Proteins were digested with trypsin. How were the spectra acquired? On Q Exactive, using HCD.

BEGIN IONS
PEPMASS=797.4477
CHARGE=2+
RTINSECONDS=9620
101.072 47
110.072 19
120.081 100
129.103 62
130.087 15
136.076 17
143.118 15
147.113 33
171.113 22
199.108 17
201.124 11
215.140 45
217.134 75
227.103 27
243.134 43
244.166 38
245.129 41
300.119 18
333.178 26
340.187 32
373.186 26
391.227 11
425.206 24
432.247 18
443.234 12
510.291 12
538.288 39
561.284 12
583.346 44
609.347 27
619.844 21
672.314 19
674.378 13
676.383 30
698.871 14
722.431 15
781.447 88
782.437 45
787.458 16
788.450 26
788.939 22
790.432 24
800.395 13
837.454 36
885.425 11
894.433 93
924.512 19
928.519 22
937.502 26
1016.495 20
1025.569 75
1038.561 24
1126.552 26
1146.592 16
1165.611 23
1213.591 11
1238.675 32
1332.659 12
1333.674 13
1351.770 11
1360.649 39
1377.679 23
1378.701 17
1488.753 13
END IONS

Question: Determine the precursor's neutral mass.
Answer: 1592.881 Da, i.e. (m/z − 1.00728) × 2.

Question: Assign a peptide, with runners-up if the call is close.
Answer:
* EIISLNHLLEVGEK (0.99)

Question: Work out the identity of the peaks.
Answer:
ion	m/z
y1	147.113
y3	333.178
y4	432.247
y5	561.284
y6	674.378
y7	787.458
y8	924.512
y9	1038.561
y11	1238.675
y11++	619.844
y12	1351.770
y12++	676.383
b2	243.134
y1-H2O	129.103
y1-NH3	130.087
a2	215.140
p-H2O++	788.450
p-NH3++	788.939
Imm-H	110.072
Probably mixed in: RPINQIDSSDSFKPSDPFQPFPTPEIPK, 4+, precursor 796.90. Ions: y2 244.166, y5 583.346, b5 609.347, b6 722.431, y7 781.447, y8 928.519, y9 1025.569, b10 1126.552, b11 1213.591, b12 1360.649, b13 1488.753